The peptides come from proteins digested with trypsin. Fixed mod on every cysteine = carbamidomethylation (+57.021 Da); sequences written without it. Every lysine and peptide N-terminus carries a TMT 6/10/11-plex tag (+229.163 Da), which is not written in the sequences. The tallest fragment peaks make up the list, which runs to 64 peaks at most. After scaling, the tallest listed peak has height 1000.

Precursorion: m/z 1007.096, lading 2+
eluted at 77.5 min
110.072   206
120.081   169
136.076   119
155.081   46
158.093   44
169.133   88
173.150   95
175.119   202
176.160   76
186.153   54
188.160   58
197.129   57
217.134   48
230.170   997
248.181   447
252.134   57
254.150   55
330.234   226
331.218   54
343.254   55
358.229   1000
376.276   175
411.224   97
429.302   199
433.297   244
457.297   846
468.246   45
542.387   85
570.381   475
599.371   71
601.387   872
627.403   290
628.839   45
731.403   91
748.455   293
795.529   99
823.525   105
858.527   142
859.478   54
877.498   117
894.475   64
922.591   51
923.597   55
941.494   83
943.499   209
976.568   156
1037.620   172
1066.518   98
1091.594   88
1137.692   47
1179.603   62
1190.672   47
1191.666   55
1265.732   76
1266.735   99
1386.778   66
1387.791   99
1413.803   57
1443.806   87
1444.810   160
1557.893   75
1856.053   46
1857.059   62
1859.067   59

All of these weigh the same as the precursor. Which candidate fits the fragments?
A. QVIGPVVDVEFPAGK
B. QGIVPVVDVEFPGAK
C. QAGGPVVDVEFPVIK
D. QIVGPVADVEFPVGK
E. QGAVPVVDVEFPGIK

A, i.e. QVIGPVVDVEFPAGK. b and y ions matched to peaks: 18 for A, 14 for B, 2 for C, 9 for D and 2 for E.

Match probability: 99%
Assigned peaks: 376.276 is y(1); 433.297 is y(2); 601.387 is y(4); 748.455 is y(5); 877.498 is y(6); 976.568 is y(7); 1091.594 is y(8); 1190.672 is y(9); 1386.778 is y(11); 1443.806 is y(12); 358.229 is b(1); 457.297 is b(2); 570.381 is b(3); 627.403 is b(4); 823.525 is b(6); 922.591 is b(7); 1037.620 is b(8); 1265.732 is b(10); 330.234 is a(1); 429.302 is a(2); 542.387 is a(3); 795.529 is a(6); 155.081 is internal GP; 169.133 is internal PV-28; 197.129 is internal PV; 254.150 is internal GPV; 411.224 is internal PVVD; 120.081 is imm(F); 230.170 is tag ion; 923.597 is b(7) isotope; 1191.666 is y(9) isotope; 1266.735 is b(10) isotope; 1387.791 is y(11) isotope